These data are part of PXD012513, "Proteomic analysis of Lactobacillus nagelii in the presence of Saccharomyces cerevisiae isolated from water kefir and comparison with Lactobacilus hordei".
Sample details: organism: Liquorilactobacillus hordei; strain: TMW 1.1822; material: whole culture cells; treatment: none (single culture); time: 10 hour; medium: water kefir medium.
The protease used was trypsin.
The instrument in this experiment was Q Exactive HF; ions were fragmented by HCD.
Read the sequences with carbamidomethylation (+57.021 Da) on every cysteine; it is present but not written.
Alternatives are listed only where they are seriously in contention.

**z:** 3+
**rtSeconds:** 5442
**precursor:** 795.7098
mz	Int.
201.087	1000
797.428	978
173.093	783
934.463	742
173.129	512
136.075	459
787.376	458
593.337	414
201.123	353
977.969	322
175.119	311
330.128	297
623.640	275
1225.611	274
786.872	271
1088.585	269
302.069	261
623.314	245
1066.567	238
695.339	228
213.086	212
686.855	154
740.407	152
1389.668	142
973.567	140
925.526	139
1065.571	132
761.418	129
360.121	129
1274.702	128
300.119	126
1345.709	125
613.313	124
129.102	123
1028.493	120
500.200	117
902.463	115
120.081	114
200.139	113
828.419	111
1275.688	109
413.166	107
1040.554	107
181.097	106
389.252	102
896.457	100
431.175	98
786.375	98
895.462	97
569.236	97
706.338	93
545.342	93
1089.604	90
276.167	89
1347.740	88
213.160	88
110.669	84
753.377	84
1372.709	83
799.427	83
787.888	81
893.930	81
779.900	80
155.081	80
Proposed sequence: AEETSPDM(+15.99)YASVDLVTDKLER
P(correct): 99%
Other possibilities: nothing close
Molecular formula: C100H161N25O40S | Calculated mass: 2384.1053 Da | Bond coverage: 12 of 20 | Protein match: Ribosome hibernation promoting factor (hpf, A0A3Q8C8Y2) | Residues whose order the peaks leave open: A1-E2, P6-D7, M8-Y9, S11-V12, L14-V15, T16-D17, K18-E20
Interpreted peaks: 175.119 = y1 | 545.342 = y4 | 761.418 = y6 | 973.567 = y8 | 1088.585 = y9 | 1274.702 = y11 | 1345.709 = y12 | 828.419 = y14(2+) | 934.463 = y16(2+) | 977.969 = y17(2+) | 1028.493 = y18(2+) | 201.087 = b2 | 330.128 = b3 | 431.175 = b4 | 902.463 = y16-64(2+) | 413.166 = b4-18 | 500.200 = b5-18 | 173.093 = a2 | 300.119 = internal SPD | 360.121 = internal PDM(+15.99) | 136.075 = immonium Y